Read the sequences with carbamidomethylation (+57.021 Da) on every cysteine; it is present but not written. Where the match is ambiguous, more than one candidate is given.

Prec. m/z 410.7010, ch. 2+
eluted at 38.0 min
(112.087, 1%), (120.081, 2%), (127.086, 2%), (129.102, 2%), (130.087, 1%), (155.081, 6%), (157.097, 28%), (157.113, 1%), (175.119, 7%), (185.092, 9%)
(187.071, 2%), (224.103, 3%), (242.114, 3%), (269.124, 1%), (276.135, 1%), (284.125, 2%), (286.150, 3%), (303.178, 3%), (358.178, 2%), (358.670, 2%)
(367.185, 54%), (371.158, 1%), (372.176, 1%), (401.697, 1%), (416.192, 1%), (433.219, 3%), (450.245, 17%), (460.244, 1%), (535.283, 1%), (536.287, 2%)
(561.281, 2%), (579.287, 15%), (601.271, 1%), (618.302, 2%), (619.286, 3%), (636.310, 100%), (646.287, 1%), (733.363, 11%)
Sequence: SPGEFQR
Conf.: 0.99
Precursor error: -0.1 ppm
Explained intensity: 95%
Protein: Prohibitin-2 (PHB2, P50085)
Neutral mass: 819.387 Da
Residues whose order the peaks leave open: none
Fragment annotation: R-NH3 immonium = 112.09; F immonium = 120.08; internal-PG-CO = 127.09; internal-PG = 155.08; a2 = 157.10; y1 = 175.12; b2 = 185.09; internal-GE = 187.07; b3-H2O = 224.10; b3 = 242.11; internal-FQ = 276.14; internal-PGE = 284.13; y2-NH3 = 286.15; y2 = 303.18; y6-H2O 2+ = 358.18; y6-NH3 2+ = 358.67; y6 2+ = 367.19; b4 = 371.16; precursor-H2O 2+ = 401.70; y3-NH3 = 433.22; y3 = 450.25; y4-H2O = 561.28; y4 = 579.29; y5-H2O = 618.30; y5-NH3 = 619.29; y5 = 636.31; b6 = 646.29; y6 = 733.36

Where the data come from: The sample is from Saccharomyces cerevisiae. Recorded for this sample: material: mitochondria. Proteins were digested with trypsin. Acquisition instrument: Orbitrap Exploris 480.